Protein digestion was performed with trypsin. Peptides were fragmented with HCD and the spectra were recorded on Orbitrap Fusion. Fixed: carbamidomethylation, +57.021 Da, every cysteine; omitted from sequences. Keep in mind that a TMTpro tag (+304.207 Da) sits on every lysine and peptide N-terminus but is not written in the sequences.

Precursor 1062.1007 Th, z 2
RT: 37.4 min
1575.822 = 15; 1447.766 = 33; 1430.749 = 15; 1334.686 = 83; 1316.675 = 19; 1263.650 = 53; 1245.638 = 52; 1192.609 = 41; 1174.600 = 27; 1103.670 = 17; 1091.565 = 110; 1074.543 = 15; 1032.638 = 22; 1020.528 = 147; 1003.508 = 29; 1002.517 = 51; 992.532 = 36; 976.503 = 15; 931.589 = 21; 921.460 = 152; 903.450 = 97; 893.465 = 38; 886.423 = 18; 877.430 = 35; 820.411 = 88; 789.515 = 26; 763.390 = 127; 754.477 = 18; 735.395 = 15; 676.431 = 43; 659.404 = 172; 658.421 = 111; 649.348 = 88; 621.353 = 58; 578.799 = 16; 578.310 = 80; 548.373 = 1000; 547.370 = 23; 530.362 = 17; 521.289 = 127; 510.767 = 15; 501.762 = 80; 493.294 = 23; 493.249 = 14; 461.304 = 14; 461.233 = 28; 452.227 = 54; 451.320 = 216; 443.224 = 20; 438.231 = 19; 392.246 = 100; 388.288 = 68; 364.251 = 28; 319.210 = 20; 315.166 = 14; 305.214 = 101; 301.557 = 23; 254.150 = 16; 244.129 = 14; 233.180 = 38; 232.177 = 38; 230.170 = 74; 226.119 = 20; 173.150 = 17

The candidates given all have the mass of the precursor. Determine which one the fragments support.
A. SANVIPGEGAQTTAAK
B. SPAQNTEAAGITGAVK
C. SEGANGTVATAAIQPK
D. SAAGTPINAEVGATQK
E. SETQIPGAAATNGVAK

SEGANGTVATAAIQPK, candidate C.

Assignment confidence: confident
Annotation: 226.119 -> QP internal | 244.129 -> ATA internal | 305.214 -> whole tag | 315.166 -> ATAA internal | 364.251 -> a(1) | 392.246 -> b(1) | 451.320 -> y(1) | 493.294 -> a(2) | 521.289 -> b(2) | 530.362 -> y(2)-H2O | 548.373 -> y(2) | 578.310 -> b(3) | 621.353 -> a(4) | 649.348 -> b(4) | 658.421 -> y(3)-H2O | 659.404 -> y(3)-NH3 | 676.431 -> y(3) | 735.395 -> a(5) | 763.390 -> b(5) | 789.515 -> y(4) | 820.411 -> b(6) | 893.465 -> a(7) | 903.450 -> b(7)-H2O | 921.460 -> b(7) | 931.589 -> y(6) | 992.532 -> a(8) | 1002.517 -> b(8)-H2O | 1003.508 -> b(8)-NH3 | 1020.528 -> b(8) | 1032.638 -> y(7) | 1074.543 -> b(9)-NH3 | 1091.565 -> b(9) | 1103.670 -> y(8) | 1174.600 -> b(10)-H2O | 1192.609 -> b(10) | 1245.638 -> b(11)-H2O | 1263.650 -> b(11) | 1316.675 -> b(12)-H2O | 1334.686 -> b(12) | 1430.749 -> b(13)-NH3 | 1447.766 -> b(13) | 1575.822 -> b(14)